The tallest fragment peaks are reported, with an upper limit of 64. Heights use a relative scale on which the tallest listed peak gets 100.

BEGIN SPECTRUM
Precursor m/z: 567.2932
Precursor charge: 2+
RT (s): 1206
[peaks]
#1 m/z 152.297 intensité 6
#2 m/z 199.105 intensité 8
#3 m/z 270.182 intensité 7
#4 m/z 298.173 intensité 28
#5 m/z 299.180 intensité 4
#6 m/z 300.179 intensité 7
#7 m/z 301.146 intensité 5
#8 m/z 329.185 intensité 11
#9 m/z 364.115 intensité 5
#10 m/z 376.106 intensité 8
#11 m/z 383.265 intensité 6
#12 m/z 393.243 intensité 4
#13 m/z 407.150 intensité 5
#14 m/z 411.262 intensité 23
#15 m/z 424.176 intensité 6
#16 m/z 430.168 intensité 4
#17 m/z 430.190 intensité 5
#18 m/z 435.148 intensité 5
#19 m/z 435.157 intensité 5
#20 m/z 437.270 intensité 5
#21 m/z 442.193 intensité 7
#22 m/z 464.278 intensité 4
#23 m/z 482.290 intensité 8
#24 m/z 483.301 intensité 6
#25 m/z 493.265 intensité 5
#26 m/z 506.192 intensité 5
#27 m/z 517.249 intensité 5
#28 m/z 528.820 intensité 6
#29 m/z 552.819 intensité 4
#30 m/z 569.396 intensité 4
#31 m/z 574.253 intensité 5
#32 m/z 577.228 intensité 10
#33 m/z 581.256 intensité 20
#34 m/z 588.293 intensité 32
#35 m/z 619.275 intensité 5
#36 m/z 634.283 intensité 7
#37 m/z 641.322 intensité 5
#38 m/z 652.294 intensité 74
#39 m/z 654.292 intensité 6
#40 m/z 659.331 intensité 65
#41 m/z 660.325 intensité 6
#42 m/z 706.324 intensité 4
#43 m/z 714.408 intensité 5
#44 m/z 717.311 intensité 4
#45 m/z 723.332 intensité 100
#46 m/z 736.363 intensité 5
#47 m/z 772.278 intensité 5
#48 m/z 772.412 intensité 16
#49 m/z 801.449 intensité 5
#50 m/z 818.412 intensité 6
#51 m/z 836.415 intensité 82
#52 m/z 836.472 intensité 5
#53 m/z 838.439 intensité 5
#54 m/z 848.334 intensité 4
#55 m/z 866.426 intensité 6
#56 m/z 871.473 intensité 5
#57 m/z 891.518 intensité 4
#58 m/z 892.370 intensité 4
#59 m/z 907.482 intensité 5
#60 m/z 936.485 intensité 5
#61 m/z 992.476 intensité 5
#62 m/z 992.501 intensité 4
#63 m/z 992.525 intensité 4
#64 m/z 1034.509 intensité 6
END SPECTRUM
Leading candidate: [Acetyl]-VGVLAASM[Oxidation]EAK, 90%
PTMs: acetylation on the N-terminus and oxidation on M8
From protein: LIM domain and actin-binding protein 1 (LIMA1, Q9UHB6)
Protein positions: 501-511
Species: Homo sapiens
Order not fixed by the main ion series: S7-K11
Explained peaks: 199.11 (b2), 270.18 (a3), 298.17 (b3), 329.19 (y3-H2O), 364.12 (int SM[Oxidation]E), 383.27 (a4), 393.24 (b4-H2O), 411.26 (b4), 464.28 (b5-H2O), 482.29 (b5), 581.26 (y5), 588.29 (y6-CH4SO), 634.28 (y6-H2O), 652.29 (y6), 659.33 (y7-CH4SO), 723.33 (y7), 772.41 (y8-CH4SO), 818.41 (y8-H2O), 836.42 (y8), 992.50 (y10)

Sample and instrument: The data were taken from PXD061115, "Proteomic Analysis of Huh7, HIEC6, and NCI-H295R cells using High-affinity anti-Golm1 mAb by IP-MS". Organism: Homo sapiens. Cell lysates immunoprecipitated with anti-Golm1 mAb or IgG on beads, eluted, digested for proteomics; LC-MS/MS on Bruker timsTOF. The sample: strain: HIEC-6; treatment: anti-Golm1 (GP73) antibody pull-down; extract: immunoprecipitation. The enzyme used for digestion was trypsin. Note that the instrument was Bruker Daltonics timsTOF series.